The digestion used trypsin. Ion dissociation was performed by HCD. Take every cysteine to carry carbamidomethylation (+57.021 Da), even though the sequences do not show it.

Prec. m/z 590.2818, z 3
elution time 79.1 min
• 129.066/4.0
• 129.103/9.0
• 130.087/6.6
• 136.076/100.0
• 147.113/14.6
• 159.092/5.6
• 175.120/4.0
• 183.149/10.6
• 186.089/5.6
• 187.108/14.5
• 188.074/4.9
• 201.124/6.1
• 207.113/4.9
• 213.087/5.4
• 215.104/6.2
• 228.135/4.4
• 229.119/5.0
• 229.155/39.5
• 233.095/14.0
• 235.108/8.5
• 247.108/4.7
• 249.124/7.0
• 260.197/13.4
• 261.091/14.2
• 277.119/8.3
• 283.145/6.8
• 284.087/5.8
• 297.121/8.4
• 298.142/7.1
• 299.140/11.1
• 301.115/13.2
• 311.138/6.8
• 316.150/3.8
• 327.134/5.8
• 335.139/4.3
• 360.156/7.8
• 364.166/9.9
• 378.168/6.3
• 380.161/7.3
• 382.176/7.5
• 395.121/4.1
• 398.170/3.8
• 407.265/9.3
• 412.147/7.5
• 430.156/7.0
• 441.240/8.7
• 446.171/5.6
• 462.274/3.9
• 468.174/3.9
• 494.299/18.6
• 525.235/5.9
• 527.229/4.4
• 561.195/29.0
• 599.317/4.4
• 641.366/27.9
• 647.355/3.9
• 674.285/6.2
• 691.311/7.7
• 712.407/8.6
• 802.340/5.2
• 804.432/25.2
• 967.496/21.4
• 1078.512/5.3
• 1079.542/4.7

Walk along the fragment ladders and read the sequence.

Precursor record: m/z 590.2818 | charge 3+ | neutral mass 1767.824 Da.

y ladder, starting at 19.018 for water plus a proton, read from the C-terminus:
y1 147.113: +128.095 = K
y2 260.197: +113.084 = L/I
y3 407.265: +147.068 = F
y4 494.299: +87.034 = S
y5 641.366: +147.067 = F
y6 804.432: +163.066 = Y
y7 967.496: +163.064 = Y
What is left from the last y ion to MH+: 801.33 = a gap (residues unknown)

From a start of one proton (1.007), the b ions read from the N-terminal end:
b2 261.091: +260.084 = tentatively E + M, order unknown
b4 446.171: +185.080 = tentatively A + N, or G + Q, order unknown
b5 561.195: +115.024 = D
b6 674.285: +113.090 = L/I
b7 802.340: +128.055 = Q

Result: [gap 260.084][gap 185.080]DLQYYFSFLK, incomplete where a mass is shown. Read L as L or I.

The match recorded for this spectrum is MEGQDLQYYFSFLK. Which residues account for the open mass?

260.084 = ME (calculated 260.083)
185.080 = GQ (calculated 185.080)
The peptide's calculated mass is 1767.818 Da.

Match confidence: 0.99
Fragment assignments: 147.113 (y1 +K), 260.197 (y2 +L), 407.265 (y3 +F), 494.299 (y4 +S), 641.366 (y5 +F), 804.432 (y6 +Y), 967.496 (y7 +Y), 261.091 (b2 +ME), 446.171 (b4 +GQ), 561.195 (b5 +D), 674.285 (b6 +L), 802.340 (b7 +Q), 129.103 (y1-H2O), 130.087 (y1-NH3), 233.095 (a2), 186.089 (int(GQ)), 201.124 (int(DL-CO)), 207.113 (int(FS-CO)), 229.119 (int(DL)), 235.108 (int(FS)), 283.145 (int(YF-CO)), 299.140 (int(YY-CO)), 301.115 (int(GQD)), 311.138 (int(YF)), 327.134 (int(YY)), 364.166 (int(FSF-H2O)), 380.161 (int(YFS-H2O)), 382.176 (int(FSF)), 398.170 (int(YFS)), 430.156 (int(EGQD)), 136.076 (Imm-Y)